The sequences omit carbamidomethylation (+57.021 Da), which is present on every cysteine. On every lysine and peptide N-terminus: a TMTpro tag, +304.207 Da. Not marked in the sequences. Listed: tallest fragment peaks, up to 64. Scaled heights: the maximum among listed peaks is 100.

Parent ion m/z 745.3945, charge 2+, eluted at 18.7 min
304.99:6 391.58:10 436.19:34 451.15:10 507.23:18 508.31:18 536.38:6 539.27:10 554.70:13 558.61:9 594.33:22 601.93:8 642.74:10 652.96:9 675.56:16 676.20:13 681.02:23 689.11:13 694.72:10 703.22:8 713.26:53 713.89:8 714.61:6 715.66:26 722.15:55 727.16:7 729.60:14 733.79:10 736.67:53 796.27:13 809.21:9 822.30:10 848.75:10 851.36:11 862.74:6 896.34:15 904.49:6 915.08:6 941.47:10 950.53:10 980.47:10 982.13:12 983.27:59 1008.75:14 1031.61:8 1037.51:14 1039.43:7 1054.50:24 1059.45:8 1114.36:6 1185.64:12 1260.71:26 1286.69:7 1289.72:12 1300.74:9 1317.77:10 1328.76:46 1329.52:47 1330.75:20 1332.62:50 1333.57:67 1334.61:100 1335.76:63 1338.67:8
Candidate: MASSS[Formyl]GEGK (highly likely, 85%)
Modifications: formylation on S5; Elemental formula: C49[13C]14H106N12[15N]4O22S; Theoretical neutral mass: 1488.7739 Da; Error: +0.3 ppm; Explained intensity: 22%; Backbone bonds with an ion: 6 of 8; Source protein: NADPH--cytochrome P450 reductase (Por, P37040); Protein's organism: Mus musculus; Observed mass: 1488.774 Da; Residues whose order the peaks leave open: S4-S5, G6-E7
Matched peaks: 436.19 b1, 451.15 y1, 507.23 b2, 508.31 y2, 594.33 b3, 736.67 precursor-H2O++, 796.27 b5, 896.34 y6, 983.27 y7, 1039.43 b8, 1054.50 y8

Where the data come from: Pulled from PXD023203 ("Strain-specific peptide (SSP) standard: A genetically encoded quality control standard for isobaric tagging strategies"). The sample was obtained from Mus musculus. Experimental condition: material: liver; mixed channels: liver from 8 mouse strains (129S1/SvImJ, A/J, C57BL/6J, CAST/EiJ, NOD/ShiLtJ, NZO/HlLtJ, PWK/PhJ, WSB/EiJ). The digestion used trypsin. Acquisition: CID on Orbitrap Eclipse. The fragment scans are low resolution (about ±0.5 m/z).